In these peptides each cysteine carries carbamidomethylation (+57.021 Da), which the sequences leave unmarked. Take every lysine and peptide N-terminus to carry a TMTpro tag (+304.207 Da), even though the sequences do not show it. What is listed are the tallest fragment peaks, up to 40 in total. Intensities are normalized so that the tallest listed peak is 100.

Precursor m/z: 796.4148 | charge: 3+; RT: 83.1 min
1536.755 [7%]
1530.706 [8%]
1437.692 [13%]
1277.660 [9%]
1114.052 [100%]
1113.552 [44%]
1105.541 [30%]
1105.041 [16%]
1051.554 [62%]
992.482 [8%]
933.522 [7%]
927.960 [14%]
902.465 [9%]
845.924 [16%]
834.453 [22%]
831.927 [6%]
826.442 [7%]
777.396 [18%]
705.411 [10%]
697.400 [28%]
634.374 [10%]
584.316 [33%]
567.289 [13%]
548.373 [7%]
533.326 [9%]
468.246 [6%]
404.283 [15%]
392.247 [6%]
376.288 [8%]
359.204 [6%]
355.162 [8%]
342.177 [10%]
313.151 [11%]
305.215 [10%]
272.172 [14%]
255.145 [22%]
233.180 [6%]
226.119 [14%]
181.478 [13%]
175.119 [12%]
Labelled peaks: y1 (175.119); y2 (272.172); y3 (359.204); y5 (584.316); y6 (697.400); y7 (826.442); y9 (1051.554); y13^2+ (777.396); y16^2+ (927.960); y17^2+ (992.482); b1 (404.283); b2 (533.326); b3 (634.374); b4 (705.411); b5 (834.453); b6 (933.522); b12^2+ (845.924); b13^2+ (902.465); y2-NH3 (255.145); y3-NH3 (342.177); y5-NH3 (567.289); y11-NH3 (1277.660); y12-NH3 (1437.692); y13-NH3 (1536.755); a1 (376.288); internal-PQ (226.119); internal-PQS (313.151); internal-PQE (355.162); internal-PQEL (468.246); intact tag (305.215)
Candidate: VETAEVCSRPQELPQSPR
Estimated confidence: secure, 99%
Chemical formula: C94[13C]7H168N28[15N]2O34S; Calculated monoisotopic mass: 2386.2235 Da; Precursor mass error: -0.4 ppm; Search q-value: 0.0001; Protein's organism: Mus musculus; Precursor neutral mass: 2386.223 Da

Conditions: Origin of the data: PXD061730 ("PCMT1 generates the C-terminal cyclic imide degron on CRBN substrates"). The study covers Homo sapiens and Mus musculus. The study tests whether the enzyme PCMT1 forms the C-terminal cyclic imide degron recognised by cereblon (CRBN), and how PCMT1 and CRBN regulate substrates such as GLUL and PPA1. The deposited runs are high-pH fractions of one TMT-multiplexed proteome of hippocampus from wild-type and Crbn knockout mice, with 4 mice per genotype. Experimental condition: run type: fraction series; material: hippocampus; tmt channels: wild type and Crbn knockout mice (4 each); fraction: 14. Proteins were subjected to digestion with trypsin. Precursors were fragmented using HCD; instrument: Orbitrap Eclipse.